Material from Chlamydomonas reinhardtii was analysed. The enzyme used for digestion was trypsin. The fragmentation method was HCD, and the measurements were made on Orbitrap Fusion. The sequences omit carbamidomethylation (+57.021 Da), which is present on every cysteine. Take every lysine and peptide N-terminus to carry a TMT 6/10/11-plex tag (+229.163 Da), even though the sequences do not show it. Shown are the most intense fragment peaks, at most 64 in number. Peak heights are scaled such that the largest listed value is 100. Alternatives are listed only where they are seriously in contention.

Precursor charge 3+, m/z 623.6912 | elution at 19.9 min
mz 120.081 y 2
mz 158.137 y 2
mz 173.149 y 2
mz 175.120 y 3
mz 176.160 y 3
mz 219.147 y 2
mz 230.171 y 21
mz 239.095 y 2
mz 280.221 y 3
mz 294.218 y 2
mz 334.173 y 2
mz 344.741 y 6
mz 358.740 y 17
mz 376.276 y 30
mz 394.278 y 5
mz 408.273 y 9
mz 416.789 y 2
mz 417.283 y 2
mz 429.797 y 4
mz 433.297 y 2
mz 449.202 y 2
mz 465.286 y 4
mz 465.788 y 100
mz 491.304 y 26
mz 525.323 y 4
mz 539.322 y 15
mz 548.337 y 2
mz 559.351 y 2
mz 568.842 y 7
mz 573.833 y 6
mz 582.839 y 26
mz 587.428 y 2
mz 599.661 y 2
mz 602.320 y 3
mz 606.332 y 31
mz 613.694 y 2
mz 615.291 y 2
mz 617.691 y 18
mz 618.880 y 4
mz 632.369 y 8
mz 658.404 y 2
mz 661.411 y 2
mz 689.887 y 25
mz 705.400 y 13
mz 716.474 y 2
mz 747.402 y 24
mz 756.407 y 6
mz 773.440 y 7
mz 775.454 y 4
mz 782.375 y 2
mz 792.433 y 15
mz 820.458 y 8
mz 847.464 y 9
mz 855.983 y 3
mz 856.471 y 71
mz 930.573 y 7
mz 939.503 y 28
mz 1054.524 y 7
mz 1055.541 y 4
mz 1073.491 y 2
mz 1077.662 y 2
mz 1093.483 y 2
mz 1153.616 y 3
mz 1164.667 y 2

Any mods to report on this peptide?
No, none to report.

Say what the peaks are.
465.788 is b(4)^2, 606.332 is y(3), 376.276 is y(1), 939.503 is y(6), 582.839 is b(6)^2, 491.304 is y(2), 689.887 is b(8)^2, 747.402 is b(9)^2, 230.171 is cleaved tag, 617.691 is parent-H2O^3, 358.740 is b(2)^2, 539.322 is b(5)^2, 792.433 is y(5), 705.400 is y(4), 408.273 is b(3)^2, 632.369 is b(7)^2, 930.573 is b(4), 1054.524 is y(7), 573.833 is b(6)-H2O^2, 449.202 is int VDFS, 294.218 is b(1)^2, 1164.667 is b(6), 716.474 is b(2), 587.428 is b(1), 120.081 is imm(F)

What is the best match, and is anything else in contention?
KEVDFSVDDK
Posterior probability: 99%

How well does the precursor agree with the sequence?
The deviation from the calculated m/z of 623.6906 is +1.0 ppm.

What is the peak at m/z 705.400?
Peak m/z 705.400 -> y(4): the last 4 residues (VDDK), charge 1+.